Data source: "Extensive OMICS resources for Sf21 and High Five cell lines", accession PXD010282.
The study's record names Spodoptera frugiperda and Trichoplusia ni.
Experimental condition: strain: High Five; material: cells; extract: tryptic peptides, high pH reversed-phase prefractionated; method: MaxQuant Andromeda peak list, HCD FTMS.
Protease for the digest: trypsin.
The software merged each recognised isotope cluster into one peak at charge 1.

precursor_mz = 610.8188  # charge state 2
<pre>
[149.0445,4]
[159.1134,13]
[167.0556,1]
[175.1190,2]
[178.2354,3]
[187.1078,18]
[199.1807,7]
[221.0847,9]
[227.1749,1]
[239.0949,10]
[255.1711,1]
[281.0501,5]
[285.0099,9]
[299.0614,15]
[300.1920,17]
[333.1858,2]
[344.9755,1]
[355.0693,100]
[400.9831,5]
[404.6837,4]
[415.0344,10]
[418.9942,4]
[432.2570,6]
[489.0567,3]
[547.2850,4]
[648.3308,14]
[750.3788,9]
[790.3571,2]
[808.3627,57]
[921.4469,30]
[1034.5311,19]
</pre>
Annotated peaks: y1+ 175.1190, y3+ 333.1858, y4+ 432.2570, y5+ 547.2850, y6+ 648.3308, y7+ 808.3627, y7++ 404.6837, y8+ 921.4469, y9+ 1034.5311, b2+ 187.1078, b3+ 300.1920, y7-H2O+ 790.3571, a2+ 159.1134, int LI-CO 199.1807, int LI 227.1749
Match: SVLIC[Carbamidomethyl]TDVASR [99%]
Chemical formula: C50H89N15O18S
Error: -0.0 ppm
Explained intensity: 51%
Cleavages seen: 8 of 10